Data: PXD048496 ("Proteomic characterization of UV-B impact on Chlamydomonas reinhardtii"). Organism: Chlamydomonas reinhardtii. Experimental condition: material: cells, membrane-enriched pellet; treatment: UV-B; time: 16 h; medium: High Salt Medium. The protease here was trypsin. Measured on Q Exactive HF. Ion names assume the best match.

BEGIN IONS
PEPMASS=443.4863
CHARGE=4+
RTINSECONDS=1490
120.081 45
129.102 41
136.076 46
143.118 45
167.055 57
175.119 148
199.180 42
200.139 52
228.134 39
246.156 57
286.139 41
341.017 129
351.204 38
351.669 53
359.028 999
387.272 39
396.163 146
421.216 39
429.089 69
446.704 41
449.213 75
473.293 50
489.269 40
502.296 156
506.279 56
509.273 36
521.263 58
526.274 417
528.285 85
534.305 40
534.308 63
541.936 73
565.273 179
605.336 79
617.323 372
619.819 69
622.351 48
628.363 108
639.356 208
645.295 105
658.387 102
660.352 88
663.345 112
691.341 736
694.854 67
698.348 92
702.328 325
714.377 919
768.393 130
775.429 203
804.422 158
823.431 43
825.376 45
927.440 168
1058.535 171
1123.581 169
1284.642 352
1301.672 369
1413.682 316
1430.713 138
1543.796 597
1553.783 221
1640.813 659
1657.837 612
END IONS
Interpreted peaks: y1 +R = 175.119 | y8 = 1058.535 | y10 +SR = 1301.672 | y11 +E = 1430.713 | y12 +L = 1543.796 | y13 +N = 1657.837 | b2 +IN = 228.134 | b11++ = 663.345 | y5-NH3 = 645.295 | y8-NH3++ = 521.263 | y10-NH3 = 1284.642 | y11-NH3 = 1413.682 | y13-NH3 = 1640.813 | a2 = 200.139
Match: INLESRPWISERDR (prob. 0.98)
PTMs: none
Theoretical neutral mass: 1769.9173 Da
Explained intensity: 33%
Backbone bonds with an ion: 7 of 13
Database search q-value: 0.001
From protein: 30S ribosomal protein 3, chloroplastic (CHLRE_02g083950v5, A8I8A3)
Location: 247-260
Precursor neutral mass: 1769.916 Da
Order taken from the database: S5-R6, P7-E11, R12-D13